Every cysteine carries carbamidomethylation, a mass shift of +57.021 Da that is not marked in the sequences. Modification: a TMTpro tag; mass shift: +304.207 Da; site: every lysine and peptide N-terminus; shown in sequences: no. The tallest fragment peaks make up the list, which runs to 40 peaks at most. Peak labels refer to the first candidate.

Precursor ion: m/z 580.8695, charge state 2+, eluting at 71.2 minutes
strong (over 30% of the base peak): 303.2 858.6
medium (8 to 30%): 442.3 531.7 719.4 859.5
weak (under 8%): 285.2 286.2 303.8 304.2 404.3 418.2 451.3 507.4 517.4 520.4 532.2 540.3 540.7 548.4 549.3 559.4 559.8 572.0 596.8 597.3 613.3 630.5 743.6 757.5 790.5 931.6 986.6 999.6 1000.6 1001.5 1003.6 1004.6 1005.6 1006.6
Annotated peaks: 285.2 is y_2-H2O; 286.2 is y_2-NH3; 303.2 is y_2; 404.3 is b_1; 418.2 is y_3; 517.4 is b_2; 572.0 is parent-H2O(2+); 630.5 is b_3; 743.6 is b_4; 757.5 is y_6; 858.6 is b_5; 859.5 is b_5+i; 986.6 is b_6
Likeliest peptide: VLLIDQR - 75% / VLLLDGAR - 5% / another sequence or form - 20%
Observed mass: 1159.724 Da

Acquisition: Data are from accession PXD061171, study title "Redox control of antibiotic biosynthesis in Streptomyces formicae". Source organism: Streptomyces formicae. Recorded for this sample: material: whole-cell biomass; medium: SFM agar; time: 5 days growth. The digesting enzyme was trypsin. Mass spectrometer Orbitrap Eclipse, fragmentation CID. Fragment masses are of low resolution, good to about 0.5 m/z.